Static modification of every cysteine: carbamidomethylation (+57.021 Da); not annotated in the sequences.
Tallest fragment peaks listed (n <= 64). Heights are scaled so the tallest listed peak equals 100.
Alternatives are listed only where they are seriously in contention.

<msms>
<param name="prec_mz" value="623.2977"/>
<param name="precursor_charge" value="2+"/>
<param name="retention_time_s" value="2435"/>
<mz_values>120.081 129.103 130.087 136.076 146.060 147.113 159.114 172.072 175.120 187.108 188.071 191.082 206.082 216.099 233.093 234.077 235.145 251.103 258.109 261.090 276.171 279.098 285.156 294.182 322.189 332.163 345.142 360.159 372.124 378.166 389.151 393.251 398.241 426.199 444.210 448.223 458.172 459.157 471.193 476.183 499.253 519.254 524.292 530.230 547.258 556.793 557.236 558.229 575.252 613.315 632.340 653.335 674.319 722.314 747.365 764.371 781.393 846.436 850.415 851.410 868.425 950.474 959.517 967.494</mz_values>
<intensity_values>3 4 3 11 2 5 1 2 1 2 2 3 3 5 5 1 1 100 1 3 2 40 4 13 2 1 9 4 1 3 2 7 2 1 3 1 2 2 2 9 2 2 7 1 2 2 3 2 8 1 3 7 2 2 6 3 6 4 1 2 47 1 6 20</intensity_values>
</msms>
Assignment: DYVSQEMVFK
Confidence: secure
Modified residues: none | Molecular formula: C56H84N12O18S | Precursor error: +4.9 ppm | Protein: Kinesin-like protein KIF16B (KIF16B, Q96L93) | Residues: 71-80
Fragment assignments:
mz,ion
251.103,a2+
868.425,y7+
279.098,b2+
967.494,y8+
294.182,y2+
136.076,imm(Y)
476.183,internal-SQEM
345.142,internal-SQE
575.252,b5-H2O+
524.292,y4+
653.335,y5+
393.251,y3+
781.393,y6+
216.099,internal-SQ
147.113,y1+
129.103,y1-H2O+
360.159,b3-H2O+
261.090,b2-H2O+
378.166,b3+
120.081,imm(F)
764.371,y6-NH3+
130.087,y1-NH3+
444.210,internal-VSQE
187.108,internal-VS
389.151,internal-QEM
276.171,y2-H2O+
258.109,internal-QE
159.114,internal-VS-CO
850.415,y7-H2O+
950.474,y8-NH3+
426.199,y7-NH3++

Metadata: The specimen is from Homo sapiens. Fragmentation type: HCD.